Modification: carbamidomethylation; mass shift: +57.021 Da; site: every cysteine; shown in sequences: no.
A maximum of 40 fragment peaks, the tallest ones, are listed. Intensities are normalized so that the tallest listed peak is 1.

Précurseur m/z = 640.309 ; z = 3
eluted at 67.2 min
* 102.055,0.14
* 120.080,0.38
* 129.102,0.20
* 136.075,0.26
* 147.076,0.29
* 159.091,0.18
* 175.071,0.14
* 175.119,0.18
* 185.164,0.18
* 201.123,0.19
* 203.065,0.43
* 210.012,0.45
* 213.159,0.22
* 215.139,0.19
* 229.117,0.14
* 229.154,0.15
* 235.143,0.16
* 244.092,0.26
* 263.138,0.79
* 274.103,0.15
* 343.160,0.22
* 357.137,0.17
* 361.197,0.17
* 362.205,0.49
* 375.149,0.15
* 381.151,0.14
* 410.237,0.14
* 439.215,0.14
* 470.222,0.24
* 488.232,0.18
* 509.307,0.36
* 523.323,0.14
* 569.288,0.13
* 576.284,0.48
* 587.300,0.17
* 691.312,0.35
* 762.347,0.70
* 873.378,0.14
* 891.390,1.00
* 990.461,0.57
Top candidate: SDATLVDQVVEADSQWR
Certainty: near certain, 99%
Mods: none
Formula: C81H127N23O31
Share of listed intensity explained: 63%
Bonds covered: 12 of 16
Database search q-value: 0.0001
From protein: serine--tRNA ligase (LOC116300296, A0A6P8IA72)
Location: 28-44
Specificity: one end was not made by the enzyme
Stretches of unproven order: S1-D2, D7-V9, S14-Q15
What each peak is:
* 102.055 = imm E
* 159.091 = imm W
* 175.071 = a2
* 175.119 = y1
* 185.164 = internal LV-28
* 201.123 = internal VE-28
* 203.065 = b2
* 213.159 = internal LV
* 215.139 = internal TL
* 229.117 = internal VE
* 244.092 = internal DQ
* 274.103 = b3
* 343.160 = internal VDQ
* 357.137 = b4-18
* 361.197 = y2
* 375.149 = b4
* 470.222 = b5-18
* 488.232 = b5
* 569.288 = b6-18
* 576.284 = y4
* 587.300 = b6
* 691.312 = y5
* 762.347 = y6
* 873.378 = y7-18
* 891.390 = y7
* 990.461 = y8

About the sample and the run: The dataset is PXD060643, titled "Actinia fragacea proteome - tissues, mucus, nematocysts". Source species: Actinia fragacea. Experimental condition: extract: SDT buffer protein extract, trypsin digest. Proteins were cut into peptides with trypsin. The measurements used Q Exactive HF as the mass spectrometer and HCD for fragmentation.